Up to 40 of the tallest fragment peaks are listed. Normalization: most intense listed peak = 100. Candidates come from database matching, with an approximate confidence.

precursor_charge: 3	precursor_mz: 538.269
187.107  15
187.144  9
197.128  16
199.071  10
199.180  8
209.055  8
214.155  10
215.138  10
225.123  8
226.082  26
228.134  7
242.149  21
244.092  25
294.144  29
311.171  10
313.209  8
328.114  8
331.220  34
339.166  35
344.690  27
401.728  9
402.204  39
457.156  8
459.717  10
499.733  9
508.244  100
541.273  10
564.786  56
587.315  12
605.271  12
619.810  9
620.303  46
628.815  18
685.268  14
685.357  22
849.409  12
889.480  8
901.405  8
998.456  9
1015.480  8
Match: ENLQLPDDEIDRR (very high)
Molecular formula: C66H109N21O26; Explained intensity: 75%; Bonds covered: 8 of 12; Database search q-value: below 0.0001; Protein: ABC transporter, ATP-binding protein (CT0326, Q8KFK0); Taxon: Chlorobaculum tepidum; Neutral mass: 1611.785 Da; Order not shown by the fragments: E1-N2, E9-D11
Assigned peaks: y2 = 331.220 | y5^2 = 344.690 | y6^2 = 402.204 | y7^2 = 459.717 | y8 = 1015.480 | y8^2 = 508.244 | y9^2 = 564.786 | y10^2 = 628.815 | y11^2 = 685.357 | b2 = 244.092 | y2-18 = 313.209 | y7-17 = 901.405 | y8-17 = 998.456 | y8-17^2 = 499.733 | y10-18^2 = 619.810 | y10-17^2 = 620.303 | b2-18 = 226.082 | b3-18 = 339.166 | internal LQ-28 = 214.155 | internal NL = 228.134 | internal LQ = 242.149 | internal PDD = 328.114 | internal PDDE = 457.156 | internal PDDEID = 685.268

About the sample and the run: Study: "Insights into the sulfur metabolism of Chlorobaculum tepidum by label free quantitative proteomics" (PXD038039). The sample is from Chlorobaculum tepidum TLS. Protein cleavage by trypsin. The spectra were recorded with HCD fragmentation.